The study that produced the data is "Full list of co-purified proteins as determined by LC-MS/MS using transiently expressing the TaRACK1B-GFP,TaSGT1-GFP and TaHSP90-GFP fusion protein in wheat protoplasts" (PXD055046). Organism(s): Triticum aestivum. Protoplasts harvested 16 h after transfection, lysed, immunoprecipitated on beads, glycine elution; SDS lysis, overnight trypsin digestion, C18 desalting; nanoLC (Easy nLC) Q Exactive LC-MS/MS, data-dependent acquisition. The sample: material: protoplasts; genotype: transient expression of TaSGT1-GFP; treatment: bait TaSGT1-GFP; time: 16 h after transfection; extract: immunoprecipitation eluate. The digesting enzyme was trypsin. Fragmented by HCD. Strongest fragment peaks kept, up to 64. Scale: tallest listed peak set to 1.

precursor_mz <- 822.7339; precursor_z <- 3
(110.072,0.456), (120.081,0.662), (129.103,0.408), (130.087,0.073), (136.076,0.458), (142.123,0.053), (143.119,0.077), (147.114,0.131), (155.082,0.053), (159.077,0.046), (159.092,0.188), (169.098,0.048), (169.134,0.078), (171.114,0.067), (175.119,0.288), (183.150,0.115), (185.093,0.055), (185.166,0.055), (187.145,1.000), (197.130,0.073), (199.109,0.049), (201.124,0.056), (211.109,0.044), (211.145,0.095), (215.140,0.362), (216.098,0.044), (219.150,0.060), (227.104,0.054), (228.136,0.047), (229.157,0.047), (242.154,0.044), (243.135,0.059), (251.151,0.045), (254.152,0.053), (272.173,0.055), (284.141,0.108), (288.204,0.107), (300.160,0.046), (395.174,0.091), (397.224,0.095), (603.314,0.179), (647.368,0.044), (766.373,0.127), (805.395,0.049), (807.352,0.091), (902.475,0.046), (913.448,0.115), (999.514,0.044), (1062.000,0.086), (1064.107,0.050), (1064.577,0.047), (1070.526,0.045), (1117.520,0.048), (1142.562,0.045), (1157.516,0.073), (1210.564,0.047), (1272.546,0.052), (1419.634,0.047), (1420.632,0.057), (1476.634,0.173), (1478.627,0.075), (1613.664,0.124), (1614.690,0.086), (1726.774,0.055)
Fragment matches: y1 (175.119) | y2 (288.204) | y5 (603.314) | y6 (766.373) | y7 (913.448) | y9 (1157.516) | y10 (1272.546) | y12 (1476.634) | y13++ (807.352) | y14 (1726.774) | y17++ (1062.000) | b2 (215.140) | y18-H2O++ (1117.520) | b2-H2O (197.130) | a2 (187.145) | internal EP-CO (199.109) | internal EP (227.104) | internal IE (243.135) | internal LH (251.151) | internal PW (284.141) | internal PWL (397.224) | internal PWLLH (647.368) | Imm-H (110.072) | Imm-F (120.081) | Imm-Y (136.076) | Imm-W (159.092)
Putative peptide: TIEPWLLHGFDEDFYGEELR - 0.90
Elemental formula: C115H160N26O35; Theoretical neutral mass: 2465.1539 Da; Error: +10.5 ppm; Cleavages seen: 12 of 19; Stretches of unproven order: T1-I2, P4-L6, G9-F10, E12-D13, G16-E18